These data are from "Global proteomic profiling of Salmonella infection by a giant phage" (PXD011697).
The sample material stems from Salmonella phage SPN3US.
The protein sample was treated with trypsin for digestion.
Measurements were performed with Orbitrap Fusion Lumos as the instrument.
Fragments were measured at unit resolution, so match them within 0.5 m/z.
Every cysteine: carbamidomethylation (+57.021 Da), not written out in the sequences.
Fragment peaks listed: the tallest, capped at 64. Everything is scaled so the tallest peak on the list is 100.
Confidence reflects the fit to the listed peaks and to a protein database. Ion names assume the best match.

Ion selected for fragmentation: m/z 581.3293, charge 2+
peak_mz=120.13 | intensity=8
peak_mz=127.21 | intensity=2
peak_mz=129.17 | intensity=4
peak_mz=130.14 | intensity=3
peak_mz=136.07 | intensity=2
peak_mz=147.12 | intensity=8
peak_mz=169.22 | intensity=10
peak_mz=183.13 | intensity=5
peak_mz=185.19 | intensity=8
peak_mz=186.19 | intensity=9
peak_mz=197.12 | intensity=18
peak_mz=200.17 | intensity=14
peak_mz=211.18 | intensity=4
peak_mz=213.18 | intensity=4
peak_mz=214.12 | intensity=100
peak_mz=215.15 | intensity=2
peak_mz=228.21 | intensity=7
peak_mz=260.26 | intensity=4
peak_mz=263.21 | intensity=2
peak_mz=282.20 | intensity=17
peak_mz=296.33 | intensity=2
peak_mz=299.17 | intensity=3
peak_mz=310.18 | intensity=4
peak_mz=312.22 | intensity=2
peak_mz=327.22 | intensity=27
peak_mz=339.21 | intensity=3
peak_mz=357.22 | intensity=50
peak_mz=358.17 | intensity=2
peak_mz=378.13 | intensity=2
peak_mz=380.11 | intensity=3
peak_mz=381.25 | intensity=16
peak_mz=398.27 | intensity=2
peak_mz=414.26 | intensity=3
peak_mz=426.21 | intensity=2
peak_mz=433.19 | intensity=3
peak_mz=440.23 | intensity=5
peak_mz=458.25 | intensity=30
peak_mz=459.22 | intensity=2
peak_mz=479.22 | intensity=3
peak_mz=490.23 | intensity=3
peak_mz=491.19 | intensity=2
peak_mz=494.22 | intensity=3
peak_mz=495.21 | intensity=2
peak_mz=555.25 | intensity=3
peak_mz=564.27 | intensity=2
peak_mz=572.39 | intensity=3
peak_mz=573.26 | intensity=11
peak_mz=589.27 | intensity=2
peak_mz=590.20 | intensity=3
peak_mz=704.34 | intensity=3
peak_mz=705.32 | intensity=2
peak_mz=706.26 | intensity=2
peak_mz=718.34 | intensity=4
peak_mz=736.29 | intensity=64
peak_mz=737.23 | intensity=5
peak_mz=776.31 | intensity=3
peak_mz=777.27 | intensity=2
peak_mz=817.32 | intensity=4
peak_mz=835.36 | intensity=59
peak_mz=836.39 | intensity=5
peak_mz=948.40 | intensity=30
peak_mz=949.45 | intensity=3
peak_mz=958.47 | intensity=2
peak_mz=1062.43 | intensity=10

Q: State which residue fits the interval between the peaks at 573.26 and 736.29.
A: Between the peaks lies a gap of 163.03, matching tyrosine (Y), for which the residue mass is 163.06.

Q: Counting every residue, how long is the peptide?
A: Length: 10 residues.

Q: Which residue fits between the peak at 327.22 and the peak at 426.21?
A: A gap of 98.99 fits valine (V), residue mass 99.07.

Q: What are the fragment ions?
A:
y1	147.12
y2	260.26
y3	357.22
y4	458.25
y5	573.26
y6	736.29
y7	835.36
y8	948.40
y9	1062.43
b2	214.12
b3	327.22
b4	426.21
b5	589.27
b6	704.34
y3-H2O	339.21
y4-H2O	440.23
y5-H2O	555.25
y6-H2O	718.34
y7-H2O	817.32
b2-NH3	197.12
b3-NH3	310.18
a2	186.19
a3	299.17
a4	398.27
imm. Y	136.07
y3 13C	358.17
y4 13C	459.22
y6 13C	737.23
y7 13C	836.39
y8 13C	949.45

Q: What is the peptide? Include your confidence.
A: VNIVYDTPLK
Reliability: 99%

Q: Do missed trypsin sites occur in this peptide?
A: None.

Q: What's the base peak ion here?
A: For m/z 214.12, the assignment is b2: the first 2 residues (VN), charge 1+.